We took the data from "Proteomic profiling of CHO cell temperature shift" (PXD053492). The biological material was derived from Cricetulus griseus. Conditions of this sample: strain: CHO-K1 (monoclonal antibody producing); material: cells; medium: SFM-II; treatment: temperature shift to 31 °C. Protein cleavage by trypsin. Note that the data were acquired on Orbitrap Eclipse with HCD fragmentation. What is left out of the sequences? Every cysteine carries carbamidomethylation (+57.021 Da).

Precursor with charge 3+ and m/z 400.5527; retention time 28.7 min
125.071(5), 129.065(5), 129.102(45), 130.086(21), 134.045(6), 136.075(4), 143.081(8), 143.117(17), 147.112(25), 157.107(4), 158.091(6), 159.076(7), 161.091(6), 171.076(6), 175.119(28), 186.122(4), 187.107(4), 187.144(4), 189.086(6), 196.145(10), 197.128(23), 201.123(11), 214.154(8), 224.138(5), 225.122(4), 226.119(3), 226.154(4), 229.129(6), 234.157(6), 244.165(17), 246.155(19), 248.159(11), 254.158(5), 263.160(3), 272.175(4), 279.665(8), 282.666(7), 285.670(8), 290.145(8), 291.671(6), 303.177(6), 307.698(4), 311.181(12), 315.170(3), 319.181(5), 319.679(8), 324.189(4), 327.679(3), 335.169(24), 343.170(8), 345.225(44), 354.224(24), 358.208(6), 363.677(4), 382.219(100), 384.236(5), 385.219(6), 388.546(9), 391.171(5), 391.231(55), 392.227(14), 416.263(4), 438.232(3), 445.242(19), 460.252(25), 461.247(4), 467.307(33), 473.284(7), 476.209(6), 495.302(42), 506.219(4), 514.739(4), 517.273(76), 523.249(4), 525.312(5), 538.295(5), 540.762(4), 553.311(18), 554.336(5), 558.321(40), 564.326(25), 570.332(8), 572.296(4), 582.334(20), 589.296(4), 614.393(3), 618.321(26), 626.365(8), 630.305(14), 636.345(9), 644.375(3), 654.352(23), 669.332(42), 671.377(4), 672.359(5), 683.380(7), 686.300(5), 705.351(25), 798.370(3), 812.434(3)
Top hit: RPGAISTGDVAR
Match confidence: 0.99
Could also be: n/a
Monoisotopic mass: 1198.6418 Da
Precursor error: -4.6 ppm
Explained intensity: 45%
Bonds covered: 10 of 11
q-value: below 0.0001
Order not shown by the fragments: R1-P2
Assignments:
157.107 → y1-H2O
158.091 → y1-NH3
175.119 → y1
226.119 → int. PGA
229.129 → y2-NH3
246.155 → y2
248.159 → b5 2+
254.158 → b2
282.666 → b6-H2O 2+
291.671 → b6 2+
311.181 → b3
345.225 → y3
354.224 → a4
382.219 → b4
445.242 → y9 2+
460.252 → y4
467.307 → a5
495.302 → b5
517.273 → y5
554.336 → a6
564.326 → b6-H2O
582.334 → b6
618.321 → y6
683.380 → b7
705.351 → y7